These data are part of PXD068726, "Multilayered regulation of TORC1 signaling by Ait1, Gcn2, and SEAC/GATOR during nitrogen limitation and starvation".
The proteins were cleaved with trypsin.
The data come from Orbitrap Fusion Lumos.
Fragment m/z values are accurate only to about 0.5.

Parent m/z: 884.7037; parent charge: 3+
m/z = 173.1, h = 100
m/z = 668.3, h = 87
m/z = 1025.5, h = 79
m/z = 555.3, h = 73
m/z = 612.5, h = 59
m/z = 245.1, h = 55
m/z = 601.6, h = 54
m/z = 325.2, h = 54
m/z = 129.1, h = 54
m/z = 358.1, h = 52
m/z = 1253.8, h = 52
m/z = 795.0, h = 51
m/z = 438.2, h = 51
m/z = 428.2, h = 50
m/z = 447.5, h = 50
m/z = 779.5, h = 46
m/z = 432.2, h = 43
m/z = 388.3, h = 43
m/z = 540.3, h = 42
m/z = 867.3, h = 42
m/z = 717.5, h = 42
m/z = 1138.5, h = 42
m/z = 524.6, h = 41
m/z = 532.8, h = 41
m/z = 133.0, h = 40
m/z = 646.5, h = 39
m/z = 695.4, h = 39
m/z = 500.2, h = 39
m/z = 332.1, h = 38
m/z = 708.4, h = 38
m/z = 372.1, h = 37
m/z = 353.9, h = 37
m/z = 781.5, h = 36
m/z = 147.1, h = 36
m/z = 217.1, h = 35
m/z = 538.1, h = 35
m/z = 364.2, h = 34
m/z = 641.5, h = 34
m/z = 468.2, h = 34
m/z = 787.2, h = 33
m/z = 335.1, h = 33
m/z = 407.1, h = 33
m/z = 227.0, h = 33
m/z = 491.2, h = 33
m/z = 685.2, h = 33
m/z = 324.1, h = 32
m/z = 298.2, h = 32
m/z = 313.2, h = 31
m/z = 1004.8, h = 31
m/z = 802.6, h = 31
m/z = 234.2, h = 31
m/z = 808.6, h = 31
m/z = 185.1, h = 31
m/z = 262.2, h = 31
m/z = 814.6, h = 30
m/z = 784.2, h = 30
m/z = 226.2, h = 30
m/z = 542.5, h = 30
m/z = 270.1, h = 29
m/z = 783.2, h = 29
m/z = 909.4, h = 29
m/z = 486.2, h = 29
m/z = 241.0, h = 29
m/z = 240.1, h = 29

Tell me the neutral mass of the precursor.
Neutral mass = 3 × (m/z − 1.00728) = 2651.089 Da.

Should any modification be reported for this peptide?
Reportable modification: yes; phosphorylation on S10.

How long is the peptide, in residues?
It contains 23 residues.

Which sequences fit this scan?
* SLNGEEDDES[Phospho]DQDLDEILSSFSK (90%)
* S[Phospho]LNGEEDDESDQDLDEILSSFSK (10%)
The doubt is over which residue is modified.

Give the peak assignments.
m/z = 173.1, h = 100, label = a2
m/z = 668.3, h = 87, label = y6
m/z = 1025.5, h = 79, label = y9
m/z = 555.3, h = 73, label = y5
m/z = 612.5, h = 59, label = n/a
m/z = 245.1, h = 55, label = n/a
m/z = 601.6, h = 54, label = n/a
m/z = 325.2, h = 54, label = n/a
m/z = 129.1, h = 54, label = y1-H2O
m/z = 358.1, h = 52, label = n/a
m/z = 1253.8, h = 52, label = b22²⁺ or y11
m/z = 795.0, h = 51, label = n/a
m/z = 438.2, h = 51, label = n/a
m/z = 428.2, h = 50, label = n/a
m/z = 447.5, h = 50, label = n/a
m/z = 779.5, h = 46, label = n/a
m/z = 432.2, h = 43, label = n/a
m/z = 388.3, h = 43, label = n/a
m/z = 540.3, h = 42, label = n/a
m/z = 867.3, h = 42, label = n/a
m/z = 717.5, h = 42, label = n/a
m/z = 1138.5, h = 42, label = y10
m/z = 524.6, h = 41, label = n/a
m/z = 532.8, h = 41, label = n/a
m/z = 133.0, h = 40, label = n/a
m/z = 646.5, h = 39, label = n/a
m/z = 695.4, h = 39, label = n/a
m/z = 500.2, h = 39, label = n/a
m/z = 332.1, h = 38, label = n/a
m/z = 708.4, h = 38, label = n/a
m/z = 372.1, h = 37, label = b4
m/z = 353.9, h = 37, label = n/a
m/z = 781.5, h = 36, label = y7
m/z = 147.1, h = 36, label = y1
m/z = 217.1, h = 35, label = n/a
m/z = 538.1, h = 35, label = n/a
m/z = 364.2, h = 34, label = n/a
m/z = 641.5, h = 34, label = n/a
m/z = 468.2, h = 34, label = y4
m/z = 787.2, h = 33, label = n/a
m/z = 335.1, h = 33, label = n/a
m/z = 407.1, h = 33, label = n/a
m/z = 227.0, h = 33, label = n/a
m/z = 491.2, h = 33, label = n/a
m/z = 685.2, h = 33, label = n/a
m/z = 324.1, h = 32, label = n/a
m/z = 298.2, h = 32, label = n/a
m/z = 313.2, h = 31, label = n/a
m/z = 1004.8, h = 31, label = n/a
m/z = 802.6, h = 31, label = n/a
m/z = 234.2, h = 31, label = y2
m/z = 808.6, h = 31, label = n/a
m/z = 185.1, h = 31, label = n/a
m/z = 262.2, h = 31, label = n/a
m/z = 814.6, h = 30, label = b14²⁺
m/z = 784.2, h = 30, label = n/a
m/z = 226.2, h = 30, label = n/a
m/z = 542.5, h = 30, label = n/a
m/z = 270.1, h = 29, label = n/a
m/z = 783.2, h = 29, label = y14-H3PO4²⁺
m/z = 909.4, h = 29, label = n/a
m/z = 486.2, h = 29, label = n/a
m/z = 241.0, h = 29, label = n/a
m/z = 240.1, h = 29, label = n/a

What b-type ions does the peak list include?
b4 and b14.